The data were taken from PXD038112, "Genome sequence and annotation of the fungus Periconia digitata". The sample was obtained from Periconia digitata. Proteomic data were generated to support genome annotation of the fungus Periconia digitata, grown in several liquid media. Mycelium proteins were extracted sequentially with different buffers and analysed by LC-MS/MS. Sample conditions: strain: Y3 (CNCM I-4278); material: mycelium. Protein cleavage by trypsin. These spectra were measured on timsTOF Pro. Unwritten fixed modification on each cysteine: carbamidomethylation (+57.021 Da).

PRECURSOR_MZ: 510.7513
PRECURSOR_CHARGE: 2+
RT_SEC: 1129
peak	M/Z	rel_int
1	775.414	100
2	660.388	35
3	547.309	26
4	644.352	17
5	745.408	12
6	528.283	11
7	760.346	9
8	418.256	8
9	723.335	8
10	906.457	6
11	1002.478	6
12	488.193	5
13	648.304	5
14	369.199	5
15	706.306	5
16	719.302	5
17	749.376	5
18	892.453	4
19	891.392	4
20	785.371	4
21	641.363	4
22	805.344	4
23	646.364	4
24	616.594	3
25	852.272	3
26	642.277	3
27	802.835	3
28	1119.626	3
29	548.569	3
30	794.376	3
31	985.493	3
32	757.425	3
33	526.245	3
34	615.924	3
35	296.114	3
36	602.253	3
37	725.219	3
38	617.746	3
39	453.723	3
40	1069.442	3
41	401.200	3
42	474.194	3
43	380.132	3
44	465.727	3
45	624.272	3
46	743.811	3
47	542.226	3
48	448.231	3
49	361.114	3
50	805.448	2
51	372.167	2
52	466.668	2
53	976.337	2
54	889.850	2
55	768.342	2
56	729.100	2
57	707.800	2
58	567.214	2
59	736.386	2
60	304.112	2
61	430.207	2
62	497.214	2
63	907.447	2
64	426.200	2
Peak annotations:
m/z 418.256: y4
m/z 547.309: y5 +E
m/z 660.388: y6 +I
m/z 775.414: y7 +D
m/z 906.457: y8 +M
m/z 453.723: y8^2+
m/z 361.114: b4
m/z 474.194: b5 +I
m/z 401.200: internal ETVA
Potential peptides:
1) GGMDIETVAK (prob. 75%)